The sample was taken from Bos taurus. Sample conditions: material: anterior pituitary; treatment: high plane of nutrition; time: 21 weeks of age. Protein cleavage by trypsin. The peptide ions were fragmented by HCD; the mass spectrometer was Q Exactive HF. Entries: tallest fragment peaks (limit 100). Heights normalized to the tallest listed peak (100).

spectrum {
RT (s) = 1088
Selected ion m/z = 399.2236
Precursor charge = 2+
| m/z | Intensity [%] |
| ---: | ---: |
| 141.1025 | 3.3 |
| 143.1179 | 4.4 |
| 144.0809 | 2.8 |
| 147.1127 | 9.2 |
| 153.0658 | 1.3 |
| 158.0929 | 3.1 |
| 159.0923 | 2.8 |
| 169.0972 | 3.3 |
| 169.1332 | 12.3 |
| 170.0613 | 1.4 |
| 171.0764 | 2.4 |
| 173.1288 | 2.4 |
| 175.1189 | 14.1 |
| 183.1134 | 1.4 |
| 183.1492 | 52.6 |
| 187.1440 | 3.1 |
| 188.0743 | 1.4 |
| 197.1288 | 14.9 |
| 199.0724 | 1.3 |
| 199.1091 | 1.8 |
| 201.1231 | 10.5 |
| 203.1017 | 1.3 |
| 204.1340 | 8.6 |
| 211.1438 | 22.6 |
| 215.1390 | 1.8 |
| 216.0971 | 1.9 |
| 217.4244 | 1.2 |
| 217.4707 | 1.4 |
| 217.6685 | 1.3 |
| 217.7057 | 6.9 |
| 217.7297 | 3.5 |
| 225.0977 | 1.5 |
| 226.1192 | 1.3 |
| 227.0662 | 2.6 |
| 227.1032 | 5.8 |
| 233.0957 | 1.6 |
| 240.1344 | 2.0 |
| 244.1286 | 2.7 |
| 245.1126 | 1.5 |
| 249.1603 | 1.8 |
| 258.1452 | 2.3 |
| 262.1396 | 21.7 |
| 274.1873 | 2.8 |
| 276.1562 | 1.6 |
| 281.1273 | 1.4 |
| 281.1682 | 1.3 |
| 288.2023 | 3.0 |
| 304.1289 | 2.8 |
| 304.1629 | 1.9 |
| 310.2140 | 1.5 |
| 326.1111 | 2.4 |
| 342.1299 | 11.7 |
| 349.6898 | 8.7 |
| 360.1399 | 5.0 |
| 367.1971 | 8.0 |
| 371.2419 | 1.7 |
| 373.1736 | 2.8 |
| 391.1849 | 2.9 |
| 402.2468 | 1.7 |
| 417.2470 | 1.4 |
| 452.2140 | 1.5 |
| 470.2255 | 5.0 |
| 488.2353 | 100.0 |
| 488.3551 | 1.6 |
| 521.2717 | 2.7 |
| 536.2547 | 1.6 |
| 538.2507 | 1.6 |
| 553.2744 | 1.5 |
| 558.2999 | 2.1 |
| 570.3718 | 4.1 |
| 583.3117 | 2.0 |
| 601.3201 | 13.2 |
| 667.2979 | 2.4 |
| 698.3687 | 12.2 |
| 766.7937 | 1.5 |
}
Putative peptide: VPIPEDK
Assignment confidence: firm, 99%
Not ruled out: none
Mods: none
Chemical formula: C36H60N8O12
Calculated monoisotopic mass: 796.4331 Da
Matched intensity: 66%
Backbone bonds with an ion: 6 of 6
Measured neutral mass: 796.433 Da
Annotated peaks:
- y1, 147.1127
- y2, 262.1396
- y3, 391.1849
- y4, 488.2353
- y5, 601.3201
- y6, 698.3687
- y6++, 349.6898
- b2, 197.1288
- b3, 310.2140
- y2-H2O, 244.1286
- y2-NH3, 245.1126
- y3-H2O, 373.1736
- y4-H2O, 470.2255
- y5-H2O, 583.3117
- a2, 169.1332
- internal-PI-CO, 183.1492
- internal-PE-CO, 199.1091
- internal-PI, 211.1438
- internal-PE, 227.1032
- internal-PED, 342.1299